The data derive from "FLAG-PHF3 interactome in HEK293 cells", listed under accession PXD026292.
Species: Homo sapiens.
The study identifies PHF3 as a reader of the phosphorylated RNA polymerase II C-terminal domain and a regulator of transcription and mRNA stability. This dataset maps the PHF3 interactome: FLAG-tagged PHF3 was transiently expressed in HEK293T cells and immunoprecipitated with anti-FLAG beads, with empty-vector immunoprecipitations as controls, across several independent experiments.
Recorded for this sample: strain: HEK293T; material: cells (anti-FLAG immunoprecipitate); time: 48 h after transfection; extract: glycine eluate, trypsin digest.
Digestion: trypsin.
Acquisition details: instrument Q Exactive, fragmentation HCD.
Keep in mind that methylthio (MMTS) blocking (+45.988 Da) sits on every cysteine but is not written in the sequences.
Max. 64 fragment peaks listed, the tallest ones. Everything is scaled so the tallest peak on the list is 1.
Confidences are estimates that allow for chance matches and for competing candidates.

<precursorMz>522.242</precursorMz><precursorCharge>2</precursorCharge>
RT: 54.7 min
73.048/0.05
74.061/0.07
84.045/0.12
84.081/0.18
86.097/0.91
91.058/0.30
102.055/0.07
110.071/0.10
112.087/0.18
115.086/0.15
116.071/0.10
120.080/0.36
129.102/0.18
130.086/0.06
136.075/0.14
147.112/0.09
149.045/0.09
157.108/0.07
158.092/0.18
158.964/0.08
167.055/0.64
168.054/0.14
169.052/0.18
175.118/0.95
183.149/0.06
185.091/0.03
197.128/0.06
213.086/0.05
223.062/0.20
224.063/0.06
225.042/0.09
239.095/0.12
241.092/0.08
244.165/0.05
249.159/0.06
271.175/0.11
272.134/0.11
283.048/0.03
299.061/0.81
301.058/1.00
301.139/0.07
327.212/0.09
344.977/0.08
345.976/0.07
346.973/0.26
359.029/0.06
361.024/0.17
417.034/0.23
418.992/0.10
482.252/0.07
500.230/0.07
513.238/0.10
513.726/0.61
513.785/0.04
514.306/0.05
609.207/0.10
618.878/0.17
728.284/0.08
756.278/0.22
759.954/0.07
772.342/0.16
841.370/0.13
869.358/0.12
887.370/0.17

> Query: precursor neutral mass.
(m/z − 1.00728) × 2 = 1042.469 Da.

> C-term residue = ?
The residue is arginine (R).

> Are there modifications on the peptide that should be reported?
None.

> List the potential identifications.
RDCSTFLR
Confidence in the match: 0.99

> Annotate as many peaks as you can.
74.061,imm. T
86.097,imm. L/I
112.087,imm. R-NH3
120.080,imm. F
157.108,y1-H2O
158.092,y1-NH3
175.118,y1
271.175,y2-NH3
272.134,b2
513.238,precursor-H2O 2+
513.726,precursor-NH3 2+
609.207,b5
728.284,a6
756.278,b6
772.342,y6
841.370,a7
869.358,b7
887.370,y7

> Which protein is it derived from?
DNA-directed RNA polymerase II subunit RPB2 (POLR2B, P30876), residues 890 to 897.

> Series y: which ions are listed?
y1, y6 and y7.

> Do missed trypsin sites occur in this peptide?
Yes, 1; the enzyme did not cut after R1.